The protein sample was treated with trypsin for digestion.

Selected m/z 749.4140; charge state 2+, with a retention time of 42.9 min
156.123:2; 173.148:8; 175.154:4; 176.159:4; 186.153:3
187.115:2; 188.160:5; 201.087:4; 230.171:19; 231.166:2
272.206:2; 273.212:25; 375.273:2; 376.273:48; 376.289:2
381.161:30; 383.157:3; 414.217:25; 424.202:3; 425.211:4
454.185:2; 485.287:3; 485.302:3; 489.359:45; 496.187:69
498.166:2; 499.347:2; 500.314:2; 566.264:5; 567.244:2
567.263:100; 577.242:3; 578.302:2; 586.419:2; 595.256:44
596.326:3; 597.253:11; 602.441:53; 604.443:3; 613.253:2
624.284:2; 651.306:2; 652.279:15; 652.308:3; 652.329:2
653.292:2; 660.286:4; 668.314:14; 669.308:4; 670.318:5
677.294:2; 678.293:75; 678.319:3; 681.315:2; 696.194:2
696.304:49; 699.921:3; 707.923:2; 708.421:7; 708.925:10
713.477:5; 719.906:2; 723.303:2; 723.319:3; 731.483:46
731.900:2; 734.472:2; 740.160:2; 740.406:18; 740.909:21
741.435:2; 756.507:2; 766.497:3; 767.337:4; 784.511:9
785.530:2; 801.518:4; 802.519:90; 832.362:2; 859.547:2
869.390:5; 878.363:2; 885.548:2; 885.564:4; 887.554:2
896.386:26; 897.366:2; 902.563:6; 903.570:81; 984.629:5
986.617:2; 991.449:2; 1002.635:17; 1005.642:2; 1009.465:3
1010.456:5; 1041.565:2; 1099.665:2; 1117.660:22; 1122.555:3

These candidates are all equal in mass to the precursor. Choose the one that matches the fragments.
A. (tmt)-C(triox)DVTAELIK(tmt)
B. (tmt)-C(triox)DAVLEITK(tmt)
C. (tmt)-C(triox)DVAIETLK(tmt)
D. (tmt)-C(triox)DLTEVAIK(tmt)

It's A: (tmt)-C(triox)DVTAELIK(tmt).

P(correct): 90%
Peak labels:
567.26  a3
802.52  y5
903.57  y6
678.29  b4-H2O
496.19  b2
602.44  y3
696.30  b4
376.27  y1
731.48  y4
489.36  y2
595.26  b3
381.16  b1
896.39  b6
1117.66  y8
740.91  p-H2O^2+ M+1
230.17  cleaved tag
740.41  p-H2O^2+
1002.64  y7
784.51  y5-H2O
713.48  y4-H2O
984.63  y7-H2O
885.56  y6-H2O
767.34  b5
201.09  internal AE
1009.47  b7
577.24  b3-H2O
1122.56  b8
991.45  b7-H2O